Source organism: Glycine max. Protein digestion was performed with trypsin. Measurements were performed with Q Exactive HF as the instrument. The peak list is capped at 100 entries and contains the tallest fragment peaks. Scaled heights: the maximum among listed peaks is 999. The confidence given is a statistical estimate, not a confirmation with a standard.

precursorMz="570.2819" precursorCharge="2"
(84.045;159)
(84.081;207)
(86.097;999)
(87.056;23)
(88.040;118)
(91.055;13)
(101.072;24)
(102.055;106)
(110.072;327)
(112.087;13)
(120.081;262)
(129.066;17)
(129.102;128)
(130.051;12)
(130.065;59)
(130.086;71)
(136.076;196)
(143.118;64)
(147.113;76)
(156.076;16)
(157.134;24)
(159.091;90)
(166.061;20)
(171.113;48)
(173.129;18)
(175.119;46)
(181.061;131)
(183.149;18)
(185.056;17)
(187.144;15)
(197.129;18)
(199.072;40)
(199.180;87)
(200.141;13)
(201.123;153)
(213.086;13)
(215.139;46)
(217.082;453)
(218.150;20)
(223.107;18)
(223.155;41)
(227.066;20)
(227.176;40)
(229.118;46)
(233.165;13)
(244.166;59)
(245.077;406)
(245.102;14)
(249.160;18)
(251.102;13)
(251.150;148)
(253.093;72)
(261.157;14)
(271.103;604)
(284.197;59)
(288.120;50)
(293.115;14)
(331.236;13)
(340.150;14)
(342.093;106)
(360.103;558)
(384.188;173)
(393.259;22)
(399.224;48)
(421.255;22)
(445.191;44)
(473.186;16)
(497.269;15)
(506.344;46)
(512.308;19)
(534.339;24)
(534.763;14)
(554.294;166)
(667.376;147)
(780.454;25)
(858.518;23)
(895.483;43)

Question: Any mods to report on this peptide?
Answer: None to report.

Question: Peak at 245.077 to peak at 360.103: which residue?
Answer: Observed 115.026, residue mass 115.027, matched to aspartate (D).

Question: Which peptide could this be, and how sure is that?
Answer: DEDILGILHD
Probability correct: 99%
Next best: none close

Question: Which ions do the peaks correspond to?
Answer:
y2 271.103
y3 384.188
y4 497.269
y5 554.294
y6 667.376
y7 780.454
y8 895.483
b2 245.077
b3 360.103
b4 473.186
y2-H2O 253.093
b2-H2O 227.066
b3-H2O 342.093
a1 88.040
a2 217.082
a4 445.191
internal LG-CO 143.118
internal LG 171.113
internal IL-CO 199.180
internal DI-CO 201.123
internal LH-CO 223.155
internal IL 227.176
internal DI 229.118
internal LH 251.150
internal ILG 284.197
internal DILG 399.224
internal GILH 421.255
imm(E-H2O) 84.045
imm(L/I) 86.097
imm(E) 102.055
imm(H) 110.072

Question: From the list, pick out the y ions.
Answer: y2, y3, y4, y5, y6, y7 and y8.

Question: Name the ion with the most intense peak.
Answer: The ion observed at m/z 86.097 is imm(L/I). It represents the immonium ion of leucine or isoleucine.

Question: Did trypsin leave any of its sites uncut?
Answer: Zero missed sites.

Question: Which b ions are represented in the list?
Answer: b2, b3 and b4.